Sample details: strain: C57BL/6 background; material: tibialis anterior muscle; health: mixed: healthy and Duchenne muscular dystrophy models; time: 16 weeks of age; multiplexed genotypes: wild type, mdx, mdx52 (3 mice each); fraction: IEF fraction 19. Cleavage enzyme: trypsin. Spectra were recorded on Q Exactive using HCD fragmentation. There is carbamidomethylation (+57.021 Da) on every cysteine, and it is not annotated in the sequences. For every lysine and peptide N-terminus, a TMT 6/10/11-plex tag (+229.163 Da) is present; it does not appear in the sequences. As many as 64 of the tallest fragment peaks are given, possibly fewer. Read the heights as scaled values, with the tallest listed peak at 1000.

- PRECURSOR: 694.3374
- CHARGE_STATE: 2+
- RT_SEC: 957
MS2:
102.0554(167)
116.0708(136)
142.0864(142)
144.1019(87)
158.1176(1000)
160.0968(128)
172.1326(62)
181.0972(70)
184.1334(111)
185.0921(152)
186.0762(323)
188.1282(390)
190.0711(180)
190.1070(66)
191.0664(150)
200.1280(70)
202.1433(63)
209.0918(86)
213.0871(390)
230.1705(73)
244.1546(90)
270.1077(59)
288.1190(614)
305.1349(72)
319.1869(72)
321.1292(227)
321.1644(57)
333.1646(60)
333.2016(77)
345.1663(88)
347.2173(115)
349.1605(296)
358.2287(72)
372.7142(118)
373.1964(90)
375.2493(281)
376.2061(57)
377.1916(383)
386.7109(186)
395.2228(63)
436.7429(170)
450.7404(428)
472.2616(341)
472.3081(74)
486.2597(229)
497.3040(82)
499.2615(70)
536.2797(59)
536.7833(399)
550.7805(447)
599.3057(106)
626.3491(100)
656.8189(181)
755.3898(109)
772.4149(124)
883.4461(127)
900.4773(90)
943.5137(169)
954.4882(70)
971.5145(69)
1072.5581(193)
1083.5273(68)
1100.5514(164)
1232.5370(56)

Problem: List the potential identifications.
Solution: QREEQAEPDG
Conf.: 0.99

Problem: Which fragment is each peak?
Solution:
m/z 191.07: y2
m/z 288.12: y3
m/z 358.23: b1
m/z 772.41: b4
m/z 900.48: b5
m/z 450.74: b5^2+
m/z 971.51: b6
m/z 486.26: b6^2+
m/z 1100.55: b7
m/z 550.78: b7^2+
m/z 599.31: b8^2+
m/z 656.82: b9^2+
m/z 270.11: y3-H2O
m/z 497.30: b2-NH3
m/z 626.35: b3-NH3
m/z 755.39: b4-NH3
m/z 883.45: b5-NH3
m/z 954.49: b6-NH3
m/z 1083.53: b7-NH3
m/z 943.51: a6
m/z 1072.56: a7
m/z 102.06: immonium E
m/z 230.17: intact tag

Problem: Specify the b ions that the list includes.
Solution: b1, b4, b5, b6, b7, b8 and b9.

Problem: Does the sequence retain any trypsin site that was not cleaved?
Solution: 1: after R2.

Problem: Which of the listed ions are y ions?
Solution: y2 and y3.

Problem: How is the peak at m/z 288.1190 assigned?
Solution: The annotation at m/z 288.1190 is y3, which stands for the last 3 residues (PDG), charge 1+.